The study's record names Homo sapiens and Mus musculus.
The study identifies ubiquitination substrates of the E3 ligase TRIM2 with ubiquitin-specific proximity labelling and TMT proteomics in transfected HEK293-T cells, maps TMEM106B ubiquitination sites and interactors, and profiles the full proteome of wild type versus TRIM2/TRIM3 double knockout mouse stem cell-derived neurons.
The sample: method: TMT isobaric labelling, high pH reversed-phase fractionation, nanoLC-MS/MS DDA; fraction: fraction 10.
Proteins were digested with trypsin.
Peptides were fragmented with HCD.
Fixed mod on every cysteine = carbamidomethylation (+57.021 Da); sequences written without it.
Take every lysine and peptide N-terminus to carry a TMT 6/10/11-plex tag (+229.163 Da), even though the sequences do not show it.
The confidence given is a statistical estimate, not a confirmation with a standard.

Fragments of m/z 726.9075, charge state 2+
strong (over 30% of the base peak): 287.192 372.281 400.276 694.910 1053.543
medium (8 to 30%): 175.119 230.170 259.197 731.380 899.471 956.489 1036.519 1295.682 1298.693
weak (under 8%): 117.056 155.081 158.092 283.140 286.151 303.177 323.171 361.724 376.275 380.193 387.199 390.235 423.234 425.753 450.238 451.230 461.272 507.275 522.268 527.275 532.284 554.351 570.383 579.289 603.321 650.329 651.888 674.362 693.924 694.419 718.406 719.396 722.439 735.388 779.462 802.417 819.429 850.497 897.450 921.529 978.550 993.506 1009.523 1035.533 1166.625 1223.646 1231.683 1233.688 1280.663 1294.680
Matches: {"GIPGPAGAAGATGAR": 0.99}
Monoisotopic mass: 1451.8048 Da
Error: -3.0 ppm
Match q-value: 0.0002
Taxon: Mus musculus
Neutral mass: 1451.800 Da
Order taken from the database: A11-T12, G13-A14
Fragment assignments: 1053.543 [y13] | 372.281 [a2] | 287.192 [b1] | 400.276 [b2] | 230.170 [whole tag] | 956.489 [y12] | 259.197 [a1] | 1036.519 [y13-NH3] | 175.119 [y1] | 731.380 [y9] | 899.471 [y11] | 554.351 [b4] | 451.230 [internal-PGPAGA] | 603.321 [y7] | 532.284 [y6] | 527.275 [y13++] | 450.238 [y11++] | 802.417 [y10] | 323.171 [internal-PGPA] | 850.497 [b8] | 1035.533 [y13-H2O] | 387.199 [y4-NH3] | 155.081 [internal-PG] | 380.193 [internal-PGPAG] | 158.092 [y1-NH3] | 779.462 [b7] | 674.362 [y8] | 286.151 [y3-NH3] | 978.550 [b10] | 722.439 [b6] | 1166.625 [y14] | 303.177 [y3] | 283.140 [internal-GPAG] | 921.529 [b9]